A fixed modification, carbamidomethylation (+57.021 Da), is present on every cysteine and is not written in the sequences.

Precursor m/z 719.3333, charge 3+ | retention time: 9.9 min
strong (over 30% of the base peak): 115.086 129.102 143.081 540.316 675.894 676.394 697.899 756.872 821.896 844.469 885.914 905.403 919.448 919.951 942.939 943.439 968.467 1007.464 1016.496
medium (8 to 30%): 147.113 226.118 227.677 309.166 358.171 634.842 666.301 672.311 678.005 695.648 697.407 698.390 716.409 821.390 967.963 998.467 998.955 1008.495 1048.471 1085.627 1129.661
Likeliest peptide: AAENEEDEHSVNYKPPAQK
ID confidence: 0.90
Molecular formula: C91H138N26O35 | Explained intensity: 47% | Cleavages seen: 8 of 18 | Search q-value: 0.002 | Source protein: Rho GDP-dissociation inhibitor 1 (ARHGDIA, P52565) | Protein's organism: Homo sapiens | Cleavage: one end was not made by the enzyme | Order taken from the database: D7-E8, H9-K14, P15-Q18
What each peak is:
- 540.32: y5
- 143.08: b2
- 115.09: a2
- 943.44: y16(2+) 13C
- 129.10: y1-H2O
- 1007.46: y17(2+)
- 942.94: y16(2+)
- 821.90: y14(2+) 13C
- 756.87: y13(2+)
- 885.91: y15(2+)
- 998.96: y17-NH3(2+)
- 821.39: y14(2+)
- 147.11: y1
- 998.47: y17-H2O(2+)
- 634.84: y11(2+)

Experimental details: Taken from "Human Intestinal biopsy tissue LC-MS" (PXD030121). The origin of the sample is Homo sapiens. Sample details: material: colon biopsy tissue; clinical group: severe ulcerative colitis; treatment: none (no infliximab history). The peptides come from proteins digested with trypsin. Setup: Orbitrap Exploris 480, HCD.